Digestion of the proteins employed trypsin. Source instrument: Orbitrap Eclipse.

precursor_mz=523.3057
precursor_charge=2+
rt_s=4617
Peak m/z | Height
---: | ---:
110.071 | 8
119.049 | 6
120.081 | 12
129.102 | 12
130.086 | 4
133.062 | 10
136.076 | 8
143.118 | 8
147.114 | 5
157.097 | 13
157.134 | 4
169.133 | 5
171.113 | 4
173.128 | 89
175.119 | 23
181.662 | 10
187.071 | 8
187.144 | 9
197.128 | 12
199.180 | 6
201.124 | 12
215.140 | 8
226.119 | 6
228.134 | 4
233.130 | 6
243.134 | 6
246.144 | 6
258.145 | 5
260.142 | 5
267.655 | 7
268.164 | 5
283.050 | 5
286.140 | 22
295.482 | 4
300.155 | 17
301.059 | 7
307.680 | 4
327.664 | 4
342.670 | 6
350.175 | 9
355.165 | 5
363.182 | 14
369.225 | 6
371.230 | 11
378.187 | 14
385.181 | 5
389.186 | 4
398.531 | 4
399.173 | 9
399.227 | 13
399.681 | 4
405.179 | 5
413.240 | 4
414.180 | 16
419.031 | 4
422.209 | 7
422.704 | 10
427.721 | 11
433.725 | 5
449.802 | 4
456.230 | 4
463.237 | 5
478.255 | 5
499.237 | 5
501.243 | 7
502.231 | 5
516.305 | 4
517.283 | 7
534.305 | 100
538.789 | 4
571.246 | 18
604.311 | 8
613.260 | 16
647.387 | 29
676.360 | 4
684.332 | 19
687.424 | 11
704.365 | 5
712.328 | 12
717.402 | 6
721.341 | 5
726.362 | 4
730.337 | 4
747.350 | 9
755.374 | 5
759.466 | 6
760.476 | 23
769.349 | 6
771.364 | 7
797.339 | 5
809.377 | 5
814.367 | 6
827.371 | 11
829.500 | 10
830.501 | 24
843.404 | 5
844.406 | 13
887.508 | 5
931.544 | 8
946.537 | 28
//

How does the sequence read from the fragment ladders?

With m/z 523.3057 and charge 2+, the precursor has a neutral mass of 1044.597 Da.

y ions, from the C-terminus, starting at water plus a proton (19.018):
y1 175.119: +156.101 = R
y ion 534.305: +359.186 = residues left unassigned
y ion 647.387: +113.082 = L/I
y ion 760.476: +113.089 = L/I
y ion 946.537: +186.061 = a gap that could be W, or A + D, or E + G
Whole peptide (MH+) minus the last y ion: 99.07 = V

b ions read from the N-terminal end; the starting point is a proton (1.007):
b ion 157.097: +156.090 = a gap that could be R, or G + V
b ion 286.140: +129.043 = E
b ion 399.227: +113.087 = L/I

Across the two ladders, b 157.097 to the complement of y 946.537: 57.02 = G

Combined: VGELL<359.186>R. These steps give only the mass of each gap. Each L may be isoleucine.

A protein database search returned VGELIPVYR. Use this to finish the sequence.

359.186 Da is PVY, whose residues add up to 359.185.
Calculated mass 1044.597 Da; observed 1044.597 Da.

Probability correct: 99%
Assignments:
mz,ion
175.119,y1
534.305,y4
267.655,y4²⁺
647.387,y5
760.476,y6
946.537,y8
157.097,b2
286.140,b3
399.227,b4
517.283,y4-NH3
129.102,a2
258.145,a3
371.230,a4
300.155,internal-GEL
413.240,internal-GELI
136.076,Imm-Y